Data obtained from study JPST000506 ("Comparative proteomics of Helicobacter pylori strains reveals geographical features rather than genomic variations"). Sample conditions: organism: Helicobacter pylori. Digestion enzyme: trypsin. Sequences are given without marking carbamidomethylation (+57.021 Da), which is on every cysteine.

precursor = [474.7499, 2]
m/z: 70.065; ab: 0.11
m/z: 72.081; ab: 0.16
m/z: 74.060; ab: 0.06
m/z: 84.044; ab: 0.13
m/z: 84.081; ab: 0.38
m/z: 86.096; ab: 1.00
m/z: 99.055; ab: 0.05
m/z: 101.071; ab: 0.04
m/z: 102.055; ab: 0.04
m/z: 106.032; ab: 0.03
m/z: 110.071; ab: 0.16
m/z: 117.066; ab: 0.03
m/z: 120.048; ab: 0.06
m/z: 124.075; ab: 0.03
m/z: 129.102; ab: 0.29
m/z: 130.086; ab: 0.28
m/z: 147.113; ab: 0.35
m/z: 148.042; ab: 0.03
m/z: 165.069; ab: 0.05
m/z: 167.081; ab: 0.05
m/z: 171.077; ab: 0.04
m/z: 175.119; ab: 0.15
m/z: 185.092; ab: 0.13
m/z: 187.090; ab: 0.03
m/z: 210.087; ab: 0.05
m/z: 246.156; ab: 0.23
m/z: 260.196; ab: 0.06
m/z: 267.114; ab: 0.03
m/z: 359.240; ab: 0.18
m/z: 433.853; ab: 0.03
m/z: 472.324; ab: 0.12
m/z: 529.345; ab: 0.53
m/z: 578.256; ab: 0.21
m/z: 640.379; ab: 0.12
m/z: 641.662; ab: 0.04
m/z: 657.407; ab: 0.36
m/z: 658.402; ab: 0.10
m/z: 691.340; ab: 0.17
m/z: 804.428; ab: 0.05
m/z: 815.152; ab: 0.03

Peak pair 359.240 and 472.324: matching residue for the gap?
Gap 113.084: leucine or isoleucine (L/I), residue mass 113.084.

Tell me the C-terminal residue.
Arginine, written R.

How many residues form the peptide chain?
9 residues in total.

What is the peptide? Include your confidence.
GSM(+15.99)QGLLAR
Est. probability: 99%

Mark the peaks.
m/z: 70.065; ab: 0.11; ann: ?
m/z: 72.081; ab: 0.16; ann: ?
m/z: 74.060; ab: 0.06; ann: ?
m/z: 84.044; ab: 0.13; ann: imm(Q-NH3)
m/z: 84.081; ab: 0.38; ann: ?
m/z: 86.096; ab: 1.00; ann: imm(L/I)
m/z: 99.055; ab: 0.05; ann: ?
m/z: 101.071; ab: 0.04; ann: imm(Q)
m/z: 102.055; ab: 0.04; ann: ?
m/z: 106.032; ab: 0.03; ann: ?
m/z: 110.071; ab: 0.16; ann: ?
m/z: 117.066; ab: 0.03; ann: a2
m/z: 120.048; ab: 0.06; ann: ?
m/z: 124.075; ab: 0.03; ann: ?
m/z: 129.102; ab: 0.29; ann: ?
m/z: 130.086; ab: 0.28; ann: ?
m/z: 147.113; ab: 0.35; ann: ?
m/z: 148.042; ab: 0.03; ann: ?
m/z: 165.069; ab: 0.05; ann: ?
m/z: 167.081; ab: 0.05; ann: ?
m/z: 171.077; ab: 0.04; ann: ?
m/z: 175.119; ab: 0.15; ann: y1
m/z: 185.092; ab: 0.13; ann: ?
m/z: 187.090; ab: 0.03; ann: ?
m/z: 210.087; ab: 0.05; ann: ?
m/z: 246.156; ab: 0.23; ann: y2
m/z: 260.196; ab: 0.06; ann: ?
m/z: 267.114; ab: 0.03; ann: ?
m/z: 359.240; ab: 0.18; ann: y3
m/z: 433.853; ab: 0.03; ann: ?
m/z: 472.324; ab: 0.12; ann: y4
m/z: 529.345; ab: 0.53; ann: y5
m/z: 578.256; ab: 0.21; ann: ?
m/z: 640.379; ab: 0.12; ann: y6-NH3
m/z: 641.662; ab: 0.04; ann: ?
m/z: 657.407; ab: 0.36; ann: y6
m/z: 658.402; ab: 0.10; ann: ?
m/z: 691.340; ab: 0.17; ann: ?
m/z: 804.428; ab: 0.05; ann: ?
m/z: 815.152; ab: 0.03; ann: ?

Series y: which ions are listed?
y1, y2, y3, y4, y5 and y6.

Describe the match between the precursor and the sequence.
The theoretical value, m/z 474.7502, yields a relative error of -0.6 ppm.

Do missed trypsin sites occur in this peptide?
None were missed.